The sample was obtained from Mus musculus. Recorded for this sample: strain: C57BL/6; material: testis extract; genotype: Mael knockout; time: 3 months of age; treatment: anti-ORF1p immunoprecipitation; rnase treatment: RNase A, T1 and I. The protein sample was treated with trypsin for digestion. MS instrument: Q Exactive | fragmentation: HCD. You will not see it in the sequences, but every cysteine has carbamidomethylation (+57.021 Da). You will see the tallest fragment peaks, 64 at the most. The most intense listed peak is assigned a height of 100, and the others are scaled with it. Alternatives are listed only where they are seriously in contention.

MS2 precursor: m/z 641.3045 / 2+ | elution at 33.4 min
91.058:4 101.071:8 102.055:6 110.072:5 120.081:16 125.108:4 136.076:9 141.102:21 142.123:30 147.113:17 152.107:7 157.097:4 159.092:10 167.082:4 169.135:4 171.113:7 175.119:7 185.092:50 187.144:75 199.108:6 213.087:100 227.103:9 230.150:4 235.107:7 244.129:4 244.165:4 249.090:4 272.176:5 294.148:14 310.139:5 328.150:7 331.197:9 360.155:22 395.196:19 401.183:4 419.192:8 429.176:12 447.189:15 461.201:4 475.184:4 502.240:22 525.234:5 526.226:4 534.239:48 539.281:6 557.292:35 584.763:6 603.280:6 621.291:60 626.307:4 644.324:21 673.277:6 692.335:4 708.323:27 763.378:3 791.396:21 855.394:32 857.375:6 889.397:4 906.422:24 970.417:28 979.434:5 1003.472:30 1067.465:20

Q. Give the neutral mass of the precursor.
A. 1280.594 Da. Working: subtract the proton mass 1.00728 from the m/z, then multiply by 2.

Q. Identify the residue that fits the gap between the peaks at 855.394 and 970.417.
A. The peaks are 115.023 apart, matching aspartate (D) with residue mass 115.027.

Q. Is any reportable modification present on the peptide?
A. The answer is yes: oxidation on M10.

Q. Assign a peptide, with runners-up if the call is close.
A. ITPDFSPETM[Oxidation]K [confident]

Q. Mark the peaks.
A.
| m/z | ion |
|---|---|
| 102.055 | immonium E |
| 120.081 | immonium F |
| 147.113 | y1 |
| 187.144 | a2 |
| 230.150 | y2-64 |
| 294.148 | y2 |
| 310.139 | internal PET-18 |
| 328.150 | internal PET |
| 331.197 | y3-64 |
| 360.155 | internal PDF |
| 395.196 | y3 |
| 419.192 | y7-18^2+ |
| 447.189 | internal PDFS |
| 461.201 | internal TPDF |
| 475.184 | internal PETM[Oxidation] |
| 502.240 | y9-64^2+ |
| 525.234 | y9-18^2+ |
| 534.239 | y9^2+ |
| 557.292 | y5-64 |
| 584.763 | y10^2+ |
| 603.280 | y5-18 |
| 621.291 | y5 |
| 644.324 | y6-64 |
| 708.323 | y6 |
| 791.396 | y7-64 |
| 855.394 | y7 |
| 906.422 | y8-64 |
| 970.417 | y8 |
| 1003.472 | y9-64 |
| 1067.465 | y9 |

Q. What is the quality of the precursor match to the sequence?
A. Theoretical m/z 641.3052; mass error -1.1 ppm.